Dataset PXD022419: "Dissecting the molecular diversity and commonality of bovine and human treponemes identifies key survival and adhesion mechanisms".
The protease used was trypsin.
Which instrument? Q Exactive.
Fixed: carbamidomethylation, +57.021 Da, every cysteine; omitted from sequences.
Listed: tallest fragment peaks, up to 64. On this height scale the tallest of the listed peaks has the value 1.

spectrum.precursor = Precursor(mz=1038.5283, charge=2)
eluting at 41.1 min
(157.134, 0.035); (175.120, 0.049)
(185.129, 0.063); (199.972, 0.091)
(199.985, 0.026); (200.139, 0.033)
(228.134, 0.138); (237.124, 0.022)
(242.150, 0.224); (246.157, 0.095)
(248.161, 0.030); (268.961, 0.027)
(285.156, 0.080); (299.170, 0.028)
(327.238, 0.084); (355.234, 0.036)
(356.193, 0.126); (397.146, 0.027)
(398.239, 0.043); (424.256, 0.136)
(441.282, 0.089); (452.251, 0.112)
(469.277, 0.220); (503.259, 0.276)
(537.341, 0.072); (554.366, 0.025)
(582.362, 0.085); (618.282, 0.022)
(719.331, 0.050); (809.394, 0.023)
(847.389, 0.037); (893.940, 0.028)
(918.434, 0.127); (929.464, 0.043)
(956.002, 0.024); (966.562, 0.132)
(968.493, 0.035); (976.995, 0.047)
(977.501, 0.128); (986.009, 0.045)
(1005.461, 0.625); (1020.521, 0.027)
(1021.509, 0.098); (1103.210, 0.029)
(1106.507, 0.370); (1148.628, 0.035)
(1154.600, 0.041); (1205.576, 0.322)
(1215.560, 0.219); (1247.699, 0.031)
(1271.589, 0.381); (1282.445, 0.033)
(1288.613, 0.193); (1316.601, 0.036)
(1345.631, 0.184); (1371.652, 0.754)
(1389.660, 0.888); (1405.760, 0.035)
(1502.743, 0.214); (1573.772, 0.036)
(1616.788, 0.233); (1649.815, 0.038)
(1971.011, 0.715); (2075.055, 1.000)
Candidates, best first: no confident match
Precursor neutral mass: 2075.042 Da